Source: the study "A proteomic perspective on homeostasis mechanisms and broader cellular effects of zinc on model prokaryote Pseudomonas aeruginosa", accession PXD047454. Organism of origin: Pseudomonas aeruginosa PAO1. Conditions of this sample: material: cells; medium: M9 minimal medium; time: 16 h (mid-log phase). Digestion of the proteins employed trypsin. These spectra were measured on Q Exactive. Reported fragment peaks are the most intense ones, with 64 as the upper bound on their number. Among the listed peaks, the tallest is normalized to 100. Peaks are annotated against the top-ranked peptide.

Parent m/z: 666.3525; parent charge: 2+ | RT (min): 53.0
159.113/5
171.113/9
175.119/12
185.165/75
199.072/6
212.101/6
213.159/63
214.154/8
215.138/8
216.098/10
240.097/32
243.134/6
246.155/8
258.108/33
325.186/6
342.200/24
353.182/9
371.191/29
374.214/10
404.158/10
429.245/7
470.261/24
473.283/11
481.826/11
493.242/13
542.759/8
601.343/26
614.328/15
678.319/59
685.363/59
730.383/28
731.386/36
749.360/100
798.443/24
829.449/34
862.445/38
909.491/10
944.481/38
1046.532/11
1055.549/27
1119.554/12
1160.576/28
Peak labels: y4 493.242, y6 678.319, y7 749.360, y8 862.445, y10 1119.554, b2 213.159, b3 342.200, b4 470.261, y4-CH4SO 429.245, y6-CH4SO 614.328, y7-CH4SO 685.363, y8-CH4SO 798.443, y10-CH4SO 1055.549, a2 185.165, int LE-CO 215.138, int EQ-H2O 240.097, int LE 243.134, int EQ 258.108, int LEQ-H2O 353.182, int LEQ 371.191, int QM(+15.99)Q 404.158
Interpretation: VLEQIAGQM(+15.99)QAK [99%]
Elemental formula: C56H98N16O19S
Calculated mass: 1330.6915 Da
Explained intensity: 67%
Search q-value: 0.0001
Protein match: DNA topoisomerase 4 subunit A (parC, Q9HUK1)
Location: 273-284
Stretches of unproven order: V1-L2, G7-Q8, M9-K12
Probably co-isolated: AVNTDVEQVQAR/2 at m/z 665.34, with b2 171.113, y1 175.119, y2 246.155, y3 374.214, y4 473.283, y5 601.343, y6 730.383, y7 829.449, y8 944.481